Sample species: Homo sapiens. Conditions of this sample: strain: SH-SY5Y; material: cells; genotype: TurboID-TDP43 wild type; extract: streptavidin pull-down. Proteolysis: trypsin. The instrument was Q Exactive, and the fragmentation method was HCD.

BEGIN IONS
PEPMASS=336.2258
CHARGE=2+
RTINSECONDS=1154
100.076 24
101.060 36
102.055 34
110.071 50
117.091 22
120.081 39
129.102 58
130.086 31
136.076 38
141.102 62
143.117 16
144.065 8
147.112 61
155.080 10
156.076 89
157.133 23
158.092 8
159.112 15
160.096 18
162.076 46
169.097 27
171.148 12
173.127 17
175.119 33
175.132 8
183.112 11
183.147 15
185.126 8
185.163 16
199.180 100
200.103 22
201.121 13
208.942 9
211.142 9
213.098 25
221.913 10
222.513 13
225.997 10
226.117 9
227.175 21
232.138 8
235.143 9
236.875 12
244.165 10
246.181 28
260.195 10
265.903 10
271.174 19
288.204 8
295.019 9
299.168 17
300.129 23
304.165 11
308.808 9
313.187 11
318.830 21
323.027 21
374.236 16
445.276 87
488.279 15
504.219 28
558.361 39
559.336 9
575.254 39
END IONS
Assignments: 147.112 is y1 +K | 246.181 is y2 +V | 374.236 is y4 +GA | 445.276 is y5 +A | 558.361 is y6 +L | 227.175 is b2 +LL | 129.102 is y1-H2O | 130.086 is y1-NH3 | 199.180 is a2 | 200.103 is int(AGA) | 299.168 is int(AGAV) | 313.187 is int(LAGA)
Best candidate: LLAGAVK (95%)
PTMs: none; Calculated monoisotopic mass: 670.4378 Da; Bond coverage: 5 of 6; Taxon: Homo sapiens; Order taken from the database: G4-A5